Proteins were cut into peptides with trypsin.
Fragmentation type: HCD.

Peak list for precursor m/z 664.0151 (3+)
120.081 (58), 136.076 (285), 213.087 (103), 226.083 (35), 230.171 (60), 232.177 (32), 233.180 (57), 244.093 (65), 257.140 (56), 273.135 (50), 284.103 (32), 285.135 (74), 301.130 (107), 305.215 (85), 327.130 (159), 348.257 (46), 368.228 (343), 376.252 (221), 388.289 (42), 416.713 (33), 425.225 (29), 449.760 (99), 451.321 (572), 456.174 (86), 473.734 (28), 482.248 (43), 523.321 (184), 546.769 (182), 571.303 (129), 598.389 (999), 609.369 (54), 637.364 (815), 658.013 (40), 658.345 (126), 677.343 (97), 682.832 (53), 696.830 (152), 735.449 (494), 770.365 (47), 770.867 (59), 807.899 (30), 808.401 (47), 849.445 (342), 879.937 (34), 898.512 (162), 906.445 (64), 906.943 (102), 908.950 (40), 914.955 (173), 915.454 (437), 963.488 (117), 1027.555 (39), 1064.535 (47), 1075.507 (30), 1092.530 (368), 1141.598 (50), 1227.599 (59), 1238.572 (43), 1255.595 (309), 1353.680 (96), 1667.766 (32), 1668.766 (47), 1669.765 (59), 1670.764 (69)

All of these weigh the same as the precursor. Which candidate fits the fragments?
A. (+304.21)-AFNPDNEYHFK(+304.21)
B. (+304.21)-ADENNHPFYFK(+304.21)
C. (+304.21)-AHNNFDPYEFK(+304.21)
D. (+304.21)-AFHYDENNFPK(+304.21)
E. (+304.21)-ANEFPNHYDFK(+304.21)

Option A. Compare the matched b and y ions: 21 for A, 6 for B, 6 for C, 5 for D and 6 for E.

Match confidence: very high
Peaks accounted for: 120.081 immonium F, 136.076 immonium Y, 213.087 internal PD, 226.083 internal NE-H2O, 244.093 internal NE, 257.140 internal HF-CO, 273.135 internal YH-CO, 285.135 internal HF, 301.130 internal YH, 305.215 tag ion, 327.130 internal NPD, 348.257 a1, 368.228 y3++, 376.252 b1, 449.760 y4++, 451.321 y1, 456.174 internal PDNE, 523.321 b2, 571.303 y6++, 598.389 y2, 609.369 a3, 637.364 b3, 658.013 p-H2O+++, 658.345 p-NH3+++, 677.343 y8++, 696.830 b9++, 735.449 y3, 770.365 b10++, 770.867 b10++ M+1, 807.899 y10++, 808.401 y10++ M+1, 849.445 b5, 898.512 y4, 963.488 b6, 1027.555 y5, 1064.535 a7, 1075.507 b7-NH3, 1092.530 b7, 1141.598 y6, 1227.599 a8, 1238.572 b8-NH3, 1255.595 b8, 1353.680 y8